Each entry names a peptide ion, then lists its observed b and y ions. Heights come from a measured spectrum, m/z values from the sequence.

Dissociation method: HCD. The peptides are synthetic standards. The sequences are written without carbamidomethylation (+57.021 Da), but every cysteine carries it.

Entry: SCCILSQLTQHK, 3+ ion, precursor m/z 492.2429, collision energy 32
147.1128 42 y1
248.0699 47 b2
257.1426 5 y4++
284.1717 52 y2
313.6847 5 y5++
408.1006 44 b3
412.2303 11 y3
421.2299 18 y7++
477.7720 27 y8++
513.2780 72 y4
521.1847 28 b4
534.3140 8 y9++
614.3293 38 y10++
626.3621 55 y5
634.2687 9 b5
694.3447 8 y11++
754.4206 25 y6
841.4526 100 y7
954.5367 66 y8

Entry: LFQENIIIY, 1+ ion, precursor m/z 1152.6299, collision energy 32
261.1598 27 b2
295.1652 3 y2
389.2183 52 b3
518.2609 43 b4
632.3038 97 b5
745.3879 100 b6
858.4720 18 b7

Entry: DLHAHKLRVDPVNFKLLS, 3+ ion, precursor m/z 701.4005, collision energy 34
106.0499 4 y1
110.0706 63 imm(H)
219.1339 19 y2
229.1183 6 b2
332.2180 2 y3
366.1772 88 b3
410.7500 3 y7++
437.2143 37 b4
460.3130 7 y4
486.2803 8 b8++
535.8145 15 b9++
566.3240 3 y10++
574.2732 9 b5
593.3280 100 b10++
607.3813 2 y5
641.8544 14 b11++
691.3886 31 b12++
702.3682 8 b6
721.4243 2 y6
748.4100 83 b13++
815.4523 3 b7
820.4927 21 y7
821.9443 53 b14++
833.4936 3 y14++
885.9918 21 b15++
917.5455 7 y8
942.5338 7 b16++
971.5533 2 b8
1070.6218 5 b9
1131.6409 3 y10
1185.6487 17 b10
1381.7699 2 b12
1495.8129 2 b13

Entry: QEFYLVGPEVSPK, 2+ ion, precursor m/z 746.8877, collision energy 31
147.1128 12 y1
244.1656 30 y2
258.1085 33 b2
331.1976 26 y3
405.1768 26 b3
430.2660 9 y4
568.2402 8 b4
656.3614 20 y6
681.3243 4 b5
713.3828 100 y7
780.3926 1 b6
812.4512 69 y8
925.5353 48 y9
1088.5986 29 y10
1235.6670 30 y11
1364.7096 4 y12

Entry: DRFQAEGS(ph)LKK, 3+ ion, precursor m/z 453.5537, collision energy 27
147.1128 14 y1
272.1353 18 b2
274.1348 43 b4++
275.2078 9 y2
309.6534 18 b5++
374.1747 5 b6++
388.2918 4 y3
419.2037 43 b3
547.2623 100 b4
612.3116 13 y5
618.2994 78 b5
741.3542 9 y6
747.3420 14 b6
812.3914 8 y7

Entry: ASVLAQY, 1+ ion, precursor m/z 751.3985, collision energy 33
159.0764 12 b2
182.0812 18 y1
258.1448 100 b3
310.1397 53 y2
371.2289 94 b4
381.1768 15 y3
442.2660 35 b5
494.2609 9 y4
570.3246 6 b6

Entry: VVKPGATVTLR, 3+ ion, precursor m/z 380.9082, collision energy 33
175.1190 41 y1
199.1441 5 b2
288.2030 16 y2
327.2027 1 b7++
389.2507 77 y3
407.7427 34 y8++
427.2607 4 b9++
471.7902 17 y9++
488.3191 36 y4
552.3504 4 b6
589.3668 18 y5
653.3981 5 b7
660.4039 11 y6
717.4254 39 y7
814.4781 100 y8

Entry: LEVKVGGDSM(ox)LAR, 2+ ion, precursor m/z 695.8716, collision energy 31
175.1190 12 y1
243.1339 71 b2
342.2024 24 b3
443.2375 5 b9++
470.2973 14 b4
506.2755 2 y4
525.2740 45 y10++
569.3657 38 b5
573.2972 5 b11++
574.8082 48 y11++
593.3076 19 y5
626.3872 5 b6
639.3295 10 y12++
708.3345 2 y6
765.3560 10 y7
798.4356 5 b8
822.3774 100 y8
921.4459 81 y9
1049.5408 19 y10
1148.6093 7 y11

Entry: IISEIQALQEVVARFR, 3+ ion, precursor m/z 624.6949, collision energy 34
175.1190 3 y1
227.1754 10 b2
314.2074 1 b3
322.1874 1 y2
443.2500 2 b4
502.7854 1 y8++
559.3275 2 y9++
594.8460 7 y10++
658.8753 13 y11++
715.4174 15 y12++
747.4624 1 y6
779.9387 7 y13++
823.4547 100 y14++
879.9967 10 y15++

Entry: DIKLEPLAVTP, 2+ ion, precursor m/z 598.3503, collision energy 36
116.0706 100 y1
217.1183 62 y2
229.1183 4 b2
348.7000 9 b6++
357.2133 4 b3
405.2420 3 b7++
440.7606 4 b8++
470.2973 11 b4
540.8186 2 b10++
599.3399 24 b5
696.3926 9 b6
809.4767 17 b7
880.5139 36 b8
979.5823 7 b9
1080.6299 1 b10